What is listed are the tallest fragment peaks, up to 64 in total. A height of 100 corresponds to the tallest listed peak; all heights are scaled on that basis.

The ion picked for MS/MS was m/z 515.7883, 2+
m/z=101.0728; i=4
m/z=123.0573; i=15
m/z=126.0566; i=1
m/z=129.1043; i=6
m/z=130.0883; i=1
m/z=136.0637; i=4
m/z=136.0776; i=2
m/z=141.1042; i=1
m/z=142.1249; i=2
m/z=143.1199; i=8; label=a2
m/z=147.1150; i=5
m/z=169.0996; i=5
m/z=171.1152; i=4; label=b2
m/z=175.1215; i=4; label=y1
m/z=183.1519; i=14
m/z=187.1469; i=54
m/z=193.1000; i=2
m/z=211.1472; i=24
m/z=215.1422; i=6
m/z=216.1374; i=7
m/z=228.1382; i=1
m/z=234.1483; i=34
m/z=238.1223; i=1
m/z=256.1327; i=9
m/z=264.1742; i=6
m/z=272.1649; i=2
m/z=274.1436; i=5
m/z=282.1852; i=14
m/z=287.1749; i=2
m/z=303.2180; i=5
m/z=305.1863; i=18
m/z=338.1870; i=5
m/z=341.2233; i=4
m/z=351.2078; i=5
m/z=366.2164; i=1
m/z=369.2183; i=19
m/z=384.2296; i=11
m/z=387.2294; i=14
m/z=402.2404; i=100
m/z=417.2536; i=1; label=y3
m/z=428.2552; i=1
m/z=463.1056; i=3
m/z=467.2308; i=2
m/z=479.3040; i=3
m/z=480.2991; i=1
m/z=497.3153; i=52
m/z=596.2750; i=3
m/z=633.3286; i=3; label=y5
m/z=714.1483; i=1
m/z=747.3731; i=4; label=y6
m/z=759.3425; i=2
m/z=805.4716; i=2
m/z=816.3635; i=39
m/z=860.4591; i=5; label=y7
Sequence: AVLNSEIER (highly likely)
PTMs: none
Precursor error: +16.1 ppm
Explained intensity: 5%
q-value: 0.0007
From protein: YdhG-like domain-containing protein (BTBSAS_50038, A0A1D2KM97)
Location: 113-121
Protein's organism: Brochothrix thermosphacta
Measured neutral mass: 1029.562 Da
Order not shown by the fragments: A1-V2, S5-E6, I7-E8
Another precursor seems to contribute: TIGYEEYR/2 at m/z 515.75, with b2 215.1422, b3 272.1649, y2 338.1870, y3 467.2308, y4 596.2750, y5 759.3425, y6 816.3635

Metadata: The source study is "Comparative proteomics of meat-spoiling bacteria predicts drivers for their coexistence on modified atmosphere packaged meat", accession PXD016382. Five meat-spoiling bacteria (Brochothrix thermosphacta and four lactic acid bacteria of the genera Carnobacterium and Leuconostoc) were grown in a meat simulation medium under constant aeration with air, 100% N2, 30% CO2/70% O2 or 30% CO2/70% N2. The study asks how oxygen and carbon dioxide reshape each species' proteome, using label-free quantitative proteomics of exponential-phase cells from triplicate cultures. The sample: material: bacterial cells; medium: meat simulation medium; time: exponential growth phase. The protein sample was treated with trypsin for digestion. Instrument: Q Exactive HF-X (fragmentation by HCD).